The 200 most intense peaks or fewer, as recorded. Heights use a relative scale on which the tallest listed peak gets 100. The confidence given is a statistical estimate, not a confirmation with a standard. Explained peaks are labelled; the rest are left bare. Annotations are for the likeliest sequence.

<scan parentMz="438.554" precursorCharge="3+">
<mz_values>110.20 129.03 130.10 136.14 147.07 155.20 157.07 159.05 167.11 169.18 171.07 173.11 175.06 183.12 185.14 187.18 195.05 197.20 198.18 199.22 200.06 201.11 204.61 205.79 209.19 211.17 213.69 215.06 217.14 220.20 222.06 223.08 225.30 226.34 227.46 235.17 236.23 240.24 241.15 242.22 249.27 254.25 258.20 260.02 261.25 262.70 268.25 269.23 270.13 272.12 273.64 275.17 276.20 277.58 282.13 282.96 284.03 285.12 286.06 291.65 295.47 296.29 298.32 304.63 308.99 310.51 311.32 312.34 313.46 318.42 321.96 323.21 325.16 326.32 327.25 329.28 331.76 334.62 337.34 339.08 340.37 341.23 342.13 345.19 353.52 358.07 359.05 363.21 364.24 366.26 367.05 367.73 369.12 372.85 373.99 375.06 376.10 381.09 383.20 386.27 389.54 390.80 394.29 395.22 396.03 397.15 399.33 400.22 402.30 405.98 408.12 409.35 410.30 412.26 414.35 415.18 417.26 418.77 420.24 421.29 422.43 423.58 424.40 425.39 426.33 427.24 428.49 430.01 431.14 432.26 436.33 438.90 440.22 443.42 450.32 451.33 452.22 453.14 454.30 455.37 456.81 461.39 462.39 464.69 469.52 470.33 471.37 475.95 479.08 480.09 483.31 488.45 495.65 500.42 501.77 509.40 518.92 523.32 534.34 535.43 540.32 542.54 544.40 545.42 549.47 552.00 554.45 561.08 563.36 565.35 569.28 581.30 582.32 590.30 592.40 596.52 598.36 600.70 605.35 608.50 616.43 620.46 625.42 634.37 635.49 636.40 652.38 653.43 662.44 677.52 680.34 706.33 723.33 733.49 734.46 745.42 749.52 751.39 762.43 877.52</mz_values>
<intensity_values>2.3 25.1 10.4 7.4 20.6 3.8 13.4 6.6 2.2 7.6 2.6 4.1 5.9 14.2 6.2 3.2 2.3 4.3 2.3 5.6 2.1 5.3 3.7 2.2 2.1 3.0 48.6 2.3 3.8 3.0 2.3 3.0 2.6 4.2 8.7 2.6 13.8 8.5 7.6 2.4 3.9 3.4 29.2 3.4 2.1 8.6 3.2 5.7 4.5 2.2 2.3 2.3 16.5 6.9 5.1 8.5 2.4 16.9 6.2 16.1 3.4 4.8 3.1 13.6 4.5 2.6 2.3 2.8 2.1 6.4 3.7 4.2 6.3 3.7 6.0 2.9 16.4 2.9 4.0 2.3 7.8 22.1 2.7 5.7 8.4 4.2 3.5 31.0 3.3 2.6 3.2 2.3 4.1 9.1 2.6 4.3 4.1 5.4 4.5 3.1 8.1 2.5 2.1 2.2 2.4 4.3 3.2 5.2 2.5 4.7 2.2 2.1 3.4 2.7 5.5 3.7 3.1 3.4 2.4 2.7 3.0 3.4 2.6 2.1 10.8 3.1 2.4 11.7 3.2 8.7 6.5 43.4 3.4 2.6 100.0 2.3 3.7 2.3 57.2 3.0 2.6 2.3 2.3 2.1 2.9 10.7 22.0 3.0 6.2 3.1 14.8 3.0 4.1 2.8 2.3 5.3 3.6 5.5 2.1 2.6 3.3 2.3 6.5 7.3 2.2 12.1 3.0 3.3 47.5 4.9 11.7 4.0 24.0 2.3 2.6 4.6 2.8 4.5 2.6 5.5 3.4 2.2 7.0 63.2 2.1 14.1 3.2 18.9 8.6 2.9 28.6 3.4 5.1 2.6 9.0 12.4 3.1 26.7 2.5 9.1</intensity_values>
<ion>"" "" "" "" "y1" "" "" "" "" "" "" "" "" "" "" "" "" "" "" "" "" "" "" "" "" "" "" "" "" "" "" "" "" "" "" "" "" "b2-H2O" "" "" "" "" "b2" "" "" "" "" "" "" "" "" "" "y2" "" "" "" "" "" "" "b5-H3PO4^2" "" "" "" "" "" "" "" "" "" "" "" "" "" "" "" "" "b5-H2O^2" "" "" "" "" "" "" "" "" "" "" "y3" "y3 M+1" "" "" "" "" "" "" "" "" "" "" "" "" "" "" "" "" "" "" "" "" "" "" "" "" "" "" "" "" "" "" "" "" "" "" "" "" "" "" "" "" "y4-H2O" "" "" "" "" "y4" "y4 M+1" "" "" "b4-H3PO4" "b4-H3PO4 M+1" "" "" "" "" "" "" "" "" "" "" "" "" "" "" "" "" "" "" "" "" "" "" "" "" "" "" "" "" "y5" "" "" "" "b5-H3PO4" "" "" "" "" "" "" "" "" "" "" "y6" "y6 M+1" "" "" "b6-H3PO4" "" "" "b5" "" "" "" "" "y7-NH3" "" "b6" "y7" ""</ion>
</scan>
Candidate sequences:
* TRT[+79.9663]LQALSSEK 65%
* T[+79.9663]RTLQALSSEK 30%
The fragments leave the site open.
Precursor neutral mass: 1312.640 Da

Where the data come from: Origin (species): Homo sapiens. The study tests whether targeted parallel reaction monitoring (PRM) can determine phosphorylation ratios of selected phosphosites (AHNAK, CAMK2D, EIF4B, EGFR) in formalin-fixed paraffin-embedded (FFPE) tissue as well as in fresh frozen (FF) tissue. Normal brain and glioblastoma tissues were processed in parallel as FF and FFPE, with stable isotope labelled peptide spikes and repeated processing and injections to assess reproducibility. Instrument: Orbitrap Fusion Lumos. MS2 resolution: low (0.5 m/z tolerance).